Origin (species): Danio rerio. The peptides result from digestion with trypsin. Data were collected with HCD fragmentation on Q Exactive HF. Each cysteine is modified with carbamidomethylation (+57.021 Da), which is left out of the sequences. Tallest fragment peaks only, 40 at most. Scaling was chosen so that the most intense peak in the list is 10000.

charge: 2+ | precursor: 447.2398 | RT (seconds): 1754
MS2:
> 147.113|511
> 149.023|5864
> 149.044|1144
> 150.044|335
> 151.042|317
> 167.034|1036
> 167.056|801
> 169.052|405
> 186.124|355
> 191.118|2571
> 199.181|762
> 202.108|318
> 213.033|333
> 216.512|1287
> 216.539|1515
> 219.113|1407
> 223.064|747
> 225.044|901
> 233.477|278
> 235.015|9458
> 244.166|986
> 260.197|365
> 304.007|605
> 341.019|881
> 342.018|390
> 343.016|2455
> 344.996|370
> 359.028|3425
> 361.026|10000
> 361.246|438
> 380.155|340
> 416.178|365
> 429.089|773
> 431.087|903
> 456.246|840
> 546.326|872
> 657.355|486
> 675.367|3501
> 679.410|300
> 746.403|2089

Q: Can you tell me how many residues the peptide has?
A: Length: 8 residues.

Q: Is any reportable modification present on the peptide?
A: Modifications to report: none.

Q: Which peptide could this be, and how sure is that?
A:
#1 FAEANTLK	0.99

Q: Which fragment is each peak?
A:
- 147.113: y1
- 191.118: a2
- 219.113: b2
- 260.197: y2
- 361.246: y3
- 416.178: internal EANT
- 546.326: y5
- 657.355: y6-H2O
- 675.367: y6
- 746.403: y7

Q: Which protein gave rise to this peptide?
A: Erlin-1 (erlin1, Q58EG2), residues 268 to 275.

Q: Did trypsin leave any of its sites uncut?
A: Zero.

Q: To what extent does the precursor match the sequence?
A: Error -0.4 ppm vs. calculated m/z 447.2400.